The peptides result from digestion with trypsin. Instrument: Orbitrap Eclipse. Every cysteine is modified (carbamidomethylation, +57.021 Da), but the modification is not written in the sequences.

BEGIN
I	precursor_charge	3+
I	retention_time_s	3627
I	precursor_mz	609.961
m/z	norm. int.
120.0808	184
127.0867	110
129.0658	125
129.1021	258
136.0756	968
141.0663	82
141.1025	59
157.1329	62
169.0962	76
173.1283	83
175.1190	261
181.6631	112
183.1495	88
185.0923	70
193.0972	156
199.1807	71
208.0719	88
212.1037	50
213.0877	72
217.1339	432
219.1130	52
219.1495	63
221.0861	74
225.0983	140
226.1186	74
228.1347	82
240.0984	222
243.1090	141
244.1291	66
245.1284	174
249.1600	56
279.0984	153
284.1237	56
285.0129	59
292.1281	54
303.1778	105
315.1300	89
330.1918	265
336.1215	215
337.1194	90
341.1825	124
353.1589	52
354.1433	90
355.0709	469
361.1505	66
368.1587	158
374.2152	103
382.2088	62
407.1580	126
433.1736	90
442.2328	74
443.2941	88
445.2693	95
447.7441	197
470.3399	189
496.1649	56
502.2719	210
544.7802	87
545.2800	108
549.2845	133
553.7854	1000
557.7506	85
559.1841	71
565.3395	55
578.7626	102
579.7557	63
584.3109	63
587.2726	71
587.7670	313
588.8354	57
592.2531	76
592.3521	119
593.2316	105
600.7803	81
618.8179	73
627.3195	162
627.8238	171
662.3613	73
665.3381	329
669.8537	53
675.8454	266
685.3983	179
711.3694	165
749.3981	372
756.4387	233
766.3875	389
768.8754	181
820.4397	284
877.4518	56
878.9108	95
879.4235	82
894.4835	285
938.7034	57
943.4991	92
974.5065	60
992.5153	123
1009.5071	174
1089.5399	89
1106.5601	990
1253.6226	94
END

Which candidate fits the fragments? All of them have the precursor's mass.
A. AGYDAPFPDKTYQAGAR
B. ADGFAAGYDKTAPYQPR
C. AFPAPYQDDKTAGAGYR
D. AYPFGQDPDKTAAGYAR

Final answer: A, AGYDAPFPDKTYQAGAR. b and y ions matched in the spectrum: 20 for A, 2 for B, 3 for C and 2 for D.

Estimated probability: 99%
Interpreted peaks:
120.0808,immonium F
129.0658,b2
136.0756,immonium Y
141.1025,int(AP-CO)
169.0962,int(AP)
175.1190,y1
185.0923,int(PD-CO)
213.0877,int(PD)
217.1339,int(PF-CO)
244.1291,int(DK)
245.1284,int(PF)
279.0984,int(YD)
284.1237,int(DAP)
292.1281,b3
303.1778,y3
336.1215,int(GYD)
341.1825,int(PDK)
374.2152,y4
407.1580,b4
442.2328,int(PDKT)
447.7441,y8++
502.2719,y5
544.7802,y10-H2O++
545.2800,y10-H2O++ isotope
553.7854,y10++
627.3195,y11++
627.8238,y11++ isotope
665.3381,y6
675.8454,y12++
711.3694,y13++
766.3875,y7
768.8754,y14++
877.4518,y8-NH3
878.9108,y16++
894.4835,y8
1009.5071,y9
1089.5399,y10-NH3
1106.5601,y10
1253.6226,y11